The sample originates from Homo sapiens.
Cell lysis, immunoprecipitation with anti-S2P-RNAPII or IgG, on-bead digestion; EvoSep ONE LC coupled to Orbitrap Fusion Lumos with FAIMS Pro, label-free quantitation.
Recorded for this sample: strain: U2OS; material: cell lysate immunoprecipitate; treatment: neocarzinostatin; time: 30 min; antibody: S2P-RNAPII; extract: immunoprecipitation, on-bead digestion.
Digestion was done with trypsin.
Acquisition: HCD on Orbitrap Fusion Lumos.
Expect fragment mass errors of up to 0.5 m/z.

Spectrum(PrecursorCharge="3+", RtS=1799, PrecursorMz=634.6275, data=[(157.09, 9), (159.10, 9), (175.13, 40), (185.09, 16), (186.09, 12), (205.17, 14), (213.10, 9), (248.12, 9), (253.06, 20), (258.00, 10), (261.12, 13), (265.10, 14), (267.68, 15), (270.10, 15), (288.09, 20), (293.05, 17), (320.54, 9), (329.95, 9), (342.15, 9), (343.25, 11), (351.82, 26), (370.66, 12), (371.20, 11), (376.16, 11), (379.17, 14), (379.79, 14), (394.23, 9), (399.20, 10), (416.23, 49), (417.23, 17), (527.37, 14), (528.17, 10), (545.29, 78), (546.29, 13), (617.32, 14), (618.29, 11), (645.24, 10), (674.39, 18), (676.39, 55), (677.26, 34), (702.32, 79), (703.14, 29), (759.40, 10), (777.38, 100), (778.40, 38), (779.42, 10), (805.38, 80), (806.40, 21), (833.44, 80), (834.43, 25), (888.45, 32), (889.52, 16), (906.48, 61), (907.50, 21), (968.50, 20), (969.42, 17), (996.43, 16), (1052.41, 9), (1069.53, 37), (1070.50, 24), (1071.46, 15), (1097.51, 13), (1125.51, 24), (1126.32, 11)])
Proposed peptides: {"LRSC(+57.02)QGMYETMEQLR": "almost certain"}
PTMs: carbamidomethylation on C4
Elemental formula: C77H128N24O26S3
Calculated mass: 1900.8594 Da
Explained intensity: 61%
Bond coverage: 10 of 14
From protein: TBC1 domain family member 10B (TBC1D10B, Q4KMP7)
Location: 570-584
Protein's organism: Homo sapiens
Marked peaks: 157.09: y1-H2O | 175.13: y1 | 270.10: b2 or y2-H2O | 288.09: y2 | 351.82: b6^2 | 399.20: y3-NH3 | 416.23: y3 | 545.29: y4 | 546.29: y4 isotope | 617.32: a5 | 645.24: b5 | 674.39: a6 | 676.39: y5 | 702.32: b6 | 703.14: b6 isotope | 759.40: y6-H2O | 777.38: y6 | 778.40: y6 isotope | 833.44: b7 | 834.43: b7 isotope | 906.48: y7 | 907.50: y7 isotope | 996.43: b8 | 1069.53: y8 | 1070.50: y8 isotope | 1125.51: b9 | 1126.32: b9 isotope